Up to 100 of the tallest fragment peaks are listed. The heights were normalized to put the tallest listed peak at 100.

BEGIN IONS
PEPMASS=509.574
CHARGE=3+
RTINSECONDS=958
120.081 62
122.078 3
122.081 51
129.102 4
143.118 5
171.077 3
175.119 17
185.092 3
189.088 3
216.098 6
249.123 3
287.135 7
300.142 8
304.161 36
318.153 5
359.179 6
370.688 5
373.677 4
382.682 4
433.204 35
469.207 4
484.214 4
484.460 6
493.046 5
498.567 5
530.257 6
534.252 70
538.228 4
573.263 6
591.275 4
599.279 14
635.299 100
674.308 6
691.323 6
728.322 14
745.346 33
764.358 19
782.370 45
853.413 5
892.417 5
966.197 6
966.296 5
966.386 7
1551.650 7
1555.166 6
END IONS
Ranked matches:
- TNNKDTAFTTEER (confidence 99%)
Intensity explained: 72%
Cleavages seen: 9 of 12
Measured neutral mass: 1525.700 Da
Order taken from the database: T1-N2, N3-D5
Assigned peaks: y1 175.119, y2 304.161, y3 433.204, y4 534.252, y5 635.299, y5^2 318.153, y6 782.370, y7 853.413, b2 216.098, b5 573.263, b5^2 287.135, b6 674.308, b7 745.346, b8 892.417, y6-18 764.358, y6-18^2 382.682, b7-17 728.322, int. FT 249.123, imm. F 120.081

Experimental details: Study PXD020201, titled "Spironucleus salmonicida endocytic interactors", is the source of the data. The sample is from Spironucleus salmonicida. Digestion protease: trypsin. These spectra were measured on Orbitrap Fusion Lumos.